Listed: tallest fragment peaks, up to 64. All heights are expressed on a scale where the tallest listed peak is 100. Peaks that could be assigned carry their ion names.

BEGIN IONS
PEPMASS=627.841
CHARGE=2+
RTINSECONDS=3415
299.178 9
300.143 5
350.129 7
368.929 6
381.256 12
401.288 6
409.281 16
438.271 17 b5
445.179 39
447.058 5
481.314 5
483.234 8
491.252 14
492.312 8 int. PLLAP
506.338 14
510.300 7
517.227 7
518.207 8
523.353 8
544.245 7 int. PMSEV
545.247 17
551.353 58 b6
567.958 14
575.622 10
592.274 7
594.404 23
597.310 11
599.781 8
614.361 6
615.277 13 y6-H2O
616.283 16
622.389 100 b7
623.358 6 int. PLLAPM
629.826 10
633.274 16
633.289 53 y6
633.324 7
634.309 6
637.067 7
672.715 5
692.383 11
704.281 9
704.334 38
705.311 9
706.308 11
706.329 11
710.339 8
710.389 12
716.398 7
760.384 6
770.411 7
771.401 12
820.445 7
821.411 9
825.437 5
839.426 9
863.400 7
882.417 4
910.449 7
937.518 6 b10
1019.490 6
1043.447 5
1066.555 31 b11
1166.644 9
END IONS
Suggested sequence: GGLPLLAPMSEVA
How sure: 0.85
Mods: none
Matched intensity: 35%
Cleavages seen: 5 of 12
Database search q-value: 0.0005
Termini: one end was not made by the enzyme

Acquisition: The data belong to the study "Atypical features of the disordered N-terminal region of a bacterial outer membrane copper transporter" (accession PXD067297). organism=Caulobacter vibrioides NA1000. Sample details: strain: NA1000; medium: PYE. The proteins underwent trypsin digestion. Spectrometer: timsTOF Pro.